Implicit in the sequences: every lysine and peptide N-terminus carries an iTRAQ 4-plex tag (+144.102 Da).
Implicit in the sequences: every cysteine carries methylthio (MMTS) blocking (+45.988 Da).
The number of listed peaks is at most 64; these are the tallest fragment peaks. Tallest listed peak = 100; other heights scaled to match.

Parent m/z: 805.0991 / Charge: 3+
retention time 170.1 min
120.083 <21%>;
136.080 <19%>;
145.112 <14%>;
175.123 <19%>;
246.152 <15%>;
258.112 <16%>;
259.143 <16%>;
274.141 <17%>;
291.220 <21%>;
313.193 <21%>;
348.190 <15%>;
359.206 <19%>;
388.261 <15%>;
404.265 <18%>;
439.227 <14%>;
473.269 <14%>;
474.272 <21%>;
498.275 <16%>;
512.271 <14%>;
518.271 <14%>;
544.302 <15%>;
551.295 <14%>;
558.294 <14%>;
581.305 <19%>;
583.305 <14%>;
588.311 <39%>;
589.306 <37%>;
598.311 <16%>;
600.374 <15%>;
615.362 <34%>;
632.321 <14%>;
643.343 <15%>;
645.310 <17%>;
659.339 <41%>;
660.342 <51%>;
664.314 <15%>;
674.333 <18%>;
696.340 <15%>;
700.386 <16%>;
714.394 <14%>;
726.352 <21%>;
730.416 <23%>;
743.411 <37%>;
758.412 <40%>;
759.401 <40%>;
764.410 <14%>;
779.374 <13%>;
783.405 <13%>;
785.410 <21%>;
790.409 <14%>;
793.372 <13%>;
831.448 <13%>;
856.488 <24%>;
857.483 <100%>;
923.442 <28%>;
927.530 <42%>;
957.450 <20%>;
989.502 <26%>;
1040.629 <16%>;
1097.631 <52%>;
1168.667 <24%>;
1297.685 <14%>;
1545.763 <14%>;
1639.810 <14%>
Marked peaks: 615.362 [y5+] | 743.411 [y6+ +Q] | 856.488 [y7+ +I] | 927.530 [y8+ +A] | 1040.629 [y9+ +L] | 1097.631 [y10+ +G] | 1168.667 [y11+ +A] | 246.152 [b1+ +T] | 588.311 [b4+ +LND] | 659.339 [b5+ +A] | 758.412 [b6+ +V] | 857.483 [b7+ +V] | 730.416 [a6+]
Top hit: TLNDAVVMQEAGLAIQALQQR
Match probability: 0.99
Chemical formula: C100[13C]3H177N30[15N]O33S
Error: -6.7 ppm
Explained intensity: 35%
Bonds covered: 12 of 20
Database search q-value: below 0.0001
Protein: Dienelactone hydrolase family protein (DN052_14775, A0A2W1JZP9)
Species: Acidithiobacillus ferrooxidans
Observed mass: 2412.275 Da

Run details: Source organism: Acidithiobacillus ferrooxidans ATCC 53993. Sample conditions: strain: ATCC 53993; material: cells; itraq mix: control (114), adapted to 100 mM CdSO4 (115), 60 min shock in 75 mM CdSO4 (116). The digest was prepared with trypsin. MS/MS acquired on TripleTOF 5600.